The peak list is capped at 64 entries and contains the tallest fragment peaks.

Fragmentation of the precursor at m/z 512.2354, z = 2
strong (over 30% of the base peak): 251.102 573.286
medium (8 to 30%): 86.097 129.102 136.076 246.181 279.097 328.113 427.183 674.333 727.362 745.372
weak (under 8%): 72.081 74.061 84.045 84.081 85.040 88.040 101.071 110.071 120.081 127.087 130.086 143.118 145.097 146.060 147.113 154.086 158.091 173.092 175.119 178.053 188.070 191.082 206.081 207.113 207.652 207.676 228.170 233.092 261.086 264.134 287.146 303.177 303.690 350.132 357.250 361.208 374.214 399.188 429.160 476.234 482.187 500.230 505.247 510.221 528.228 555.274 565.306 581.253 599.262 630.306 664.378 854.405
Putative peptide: DYATPDDVK
Estimated probability: 99%
Modified residues: none
Mass error: +0.6 ppm
Intensity explained: 79%
Bond coverage: 7 of 8
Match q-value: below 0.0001
Protein match: MoxR-like ATPase (RAM_05800, A0A9R0NS95)
Protein positions: 276-284
Protein's organism: Amycolatopsis mediterranei
Measured neutral mass: 1022.456 Da
Residues whose order the peaks leave open: D1-Y2
Fragment ions:
mz,ion
251.102,a2
573.286,y5
279.097,b2
745.372,y7
136.076,Imm-Y
328.113,int PDD
674.333,y6
246.181,y2
727.362,y7-H2O
129.102,y1-H2O
427.183,int PDDV
350.132,b3
147.113,y1
72.081,Imm-V
84.081,Imm-K-NH3
361.208,y3
88.040,a1
173.092,int AT
476.234,y4
130.086,y1-NH3
74.061,Imm-T
429.160,int TPDD
287.146,y5++
145.097,int AT-CO
228.170,y2-H2O
555.274,y5-H2O
261.086,b2-H2O

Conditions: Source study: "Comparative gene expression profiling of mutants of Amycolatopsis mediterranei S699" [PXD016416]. The sample comes from Amycolatopsis mediterranei S699. Experimental condition: material: cells. Digest: trypsin. MS used: Q Exactive.